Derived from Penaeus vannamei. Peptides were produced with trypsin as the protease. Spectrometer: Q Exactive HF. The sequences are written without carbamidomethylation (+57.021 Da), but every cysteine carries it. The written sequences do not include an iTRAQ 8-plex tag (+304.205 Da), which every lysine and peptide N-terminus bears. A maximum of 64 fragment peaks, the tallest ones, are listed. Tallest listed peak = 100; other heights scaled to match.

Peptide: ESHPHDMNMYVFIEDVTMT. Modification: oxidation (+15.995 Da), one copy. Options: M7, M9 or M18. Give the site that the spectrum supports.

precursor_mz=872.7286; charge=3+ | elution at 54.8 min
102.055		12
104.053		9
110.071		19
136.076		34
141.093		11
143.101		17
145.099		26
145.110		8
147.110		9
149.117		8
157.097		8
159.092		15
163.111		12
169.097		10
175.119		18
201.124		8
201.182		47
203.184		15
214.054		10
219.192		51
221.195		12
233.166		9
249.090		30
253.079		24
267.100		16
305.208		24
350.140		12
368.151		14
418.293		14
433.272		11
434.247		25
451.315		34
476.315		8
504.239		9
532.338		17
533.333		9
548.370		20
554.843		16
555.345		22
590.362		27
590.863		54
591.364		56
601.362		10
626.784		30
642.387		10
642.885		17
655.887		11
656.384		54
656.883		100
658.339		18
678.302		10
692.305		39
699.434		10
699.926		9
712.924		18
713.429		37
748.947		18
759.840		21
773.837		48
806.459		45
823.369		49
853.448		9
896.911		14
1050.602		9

Take b9²⁺ at 692.305, b10²⁺ at 773.837 and b11²⁺ at 823.369: this evidence fits M18 and not M9. Localization to M18 is in line with b9²⁺ at 692.305, b10²⁺ at 773.837 and b11²⁺ at 823.369; localization to M7 is not. The modification resides on M18; written in full, ESHPHDMNMYVFIEDVTM(+15.99)T.

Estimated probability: 99%
Ion assignments: 267.10 [y2]; 368.15 [y3]; 434.25 [b1]; 658.34 [b3]; 504.24 [b6²⁺]; 626.78 [b8²⁺]; 692.31 [b9²⁺]; 773.84 [b10²⁺]; 823.37 [b11²⁺]; 896.91 [b12²⁺]; 102.06 [y1-H2O]; 249.09 [y2-H2O]; 350.14 [y3-H2O]; 104.05 [imm. M]; 110.07 [imm. H]; 136.08 [imm. Y]; 305.21 [intact tag]